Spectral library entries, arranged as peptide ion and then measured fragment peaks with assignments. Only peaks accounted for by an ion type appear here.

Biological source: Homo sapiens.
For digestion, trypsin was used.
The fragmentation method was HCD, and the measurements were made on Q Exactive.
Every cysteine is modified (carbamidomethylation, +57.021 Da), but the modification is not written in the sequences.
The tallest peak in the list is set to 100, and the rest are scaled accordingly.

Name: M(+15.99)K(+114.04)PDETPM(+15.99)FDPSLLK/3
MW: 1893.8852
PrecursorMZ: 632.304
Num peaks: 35
102.056 8 imm. E
120.081 19 imm. F
129.103 30 y1-H2O
130.087 23 y1-NH3
147.113 41 y1
173.129 5 internal SL-CO
185.092 12 internal PS
187.145 13 y3 2+
201.124 6 internal SL
213.087 18 internal PD
245.096 32 internal PM(+15.99)
260.197 22 y2
280.166 8 internal PSL-H2O
298.176 16 internal PSL
326.182 5 b2-CH4SO
342.130 15 internal PDE
373.282 5 y3
390.181 31 b2
411.261 9 internal PSLL
456.202 7 b7-H2O 2+
500.280 16 y9-CH4SO 2+
507.192 26 internal PM(+15.99)FD
532.280 50 y9 2+
557.367 100 y5
672.396 10 y6
731.304 8 b5
768.353 5 b6-CH4SO
804.359 6 a6
814.341 5 b6-H2O
819.463 27 y7
832.352 11 b6
902.501 7 y8-CH4SO
966.497 10 y8
999.555 11 y9-CH4SO
1063.555 11 y9
Assignment confidence: 99%

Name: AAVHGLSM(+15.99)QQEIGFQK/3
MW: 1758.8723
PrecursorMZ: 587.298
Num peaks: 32
101.072 83 imm. Q
102.056 32 imm. E
110.072 75 imm. H
115.087 39 a2
120.081 100 imm. F
129.103 94 y1-H2O
130.087 46 y1-NH3
143.082 24 b2
147.113 69 y1
171.113 30 internal AV
201.124 87 internal LS
205.098 18 internal GF
237.135 18 internal VH
240.134 25 y4 2+
257.161 31 y2-H2O
258.145 54 y2-NH3
275.172 29 y2
379.208 24 b4
383.191 20 b8-H2O 2+
422.241 21 y3
436.233 26 b5
456.224 27 b9 2+
479.262 89 y4
521.323 18 a6
549.316 49 b6
592.348 56 y5
618.339 49 b7-H2O
636.348 40 b7
721.391 62 y6
765.374 18 b8-H2O
783.384 29 b8
849.452 24 y7
Assignment confidence: 99%

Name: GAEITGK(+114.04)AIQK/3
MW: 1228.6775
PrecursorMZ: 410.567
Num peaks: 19
101.072 100 a2
102.056 36 imm. E
129.066 75 b2
129.103 77 y1-H2O
130.087 49 y1-NH3
147.113 82 y1
257.161 15 y2-H2O
258.109 23 b3
258.145 24 y2-NH3
275.172 18 y2
379.731 7 y6 2+
388.256 13 y3
401.216 9 internal TGK(+114.04)
430.255 9 y7 2+
459.294 25 y4
472.252 7 internal TGK(+114.04)A
701.432 9 y5
758.453 13 y6
859.502 13 y7
Assignment confidence: 99%

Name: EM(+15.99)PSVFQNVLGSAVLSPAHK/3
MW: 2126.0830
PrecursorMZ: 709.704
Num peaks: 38
101.072 20 imm. Q
102.056 13 a1
110.072 73 imm. H
120.081 100 imm. F
129.103 35 y1-H2O
130.087 18 y1-NH3
143.118 15 internal LG-CO
147.113 26 y1
157.098 16 internal PS-CO
167.082 73 internal PS-H2O
171.113 23 internal LG
185.092 38 internal PS
187.108 17 internal SV
213.088 44 b2-CH4SO
243.109 22 internal QN
259.075 86 b2-H2O
266.162 16 y2-H2O
276.135 27 internal FQ
277.086 50 b2
284.175 26 y2
390.178 19 internal FQN
431.229 14 internal PSVF
434.251 13 y4-H2O
452.263 85 y4
489.246 17 internal VFQN
539.296 56 y5
542.229 24 b5-H2O
559.292 14 internal PSVFQ
560.243 16 b5
652.380 50 y6
673.333 18 internal PSVFQN
751.449 32 y7
822.489 14 y8
835.366 12 b7
909.518 17 y9
949.413 19 b8
966.540 78 y10
1079.627 48 y11
Assignment confidence: 99%

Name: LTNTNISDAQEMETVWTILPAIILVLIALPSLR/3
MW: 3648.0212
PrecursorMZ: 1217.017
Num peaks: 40
141.103 5 internal PA-CO
159.092 34 imm. W
169.098 29 internal PA
175.119 15 y1
199.181 4 internal IL-CO
215.140 7 b2
216.098 7 internal TN
227.176 4 internal IL
270.124 17 internal WT-H2O
282.182 39 internal LPA
288.135 5 internal WT
326.244 4 internal ILV
329.183 4 b3
395.267 28 internal ILPA
455.262 9 y4-NH3
472.289 100 y4
508.351 21 internal PAIIL
526.262 5 b5-H2O
527.246 5 b5-NH3
544.275 11 b5
585.374 79 y5
607.419 13 internal PAIILV
639.348 8 b6-H2O
640.333 12 b6-NH3
656.411 45 y6
657.358 22 b6
769.496 51 y7
859.415 4 b8
882.579 28 y8
930.455 4 b9
981.648 24 y9
1058.512 4 b10
1094.733 15 y10
1187.552 6 b11
1207.816 13 y11
1488.992 48 y14
1489.995 48 y14 isotope
1530.679 4 b14-H2O
1531.681 4 b14-H2O isotope
1602.078 10 y15
Assignment confidence: 99%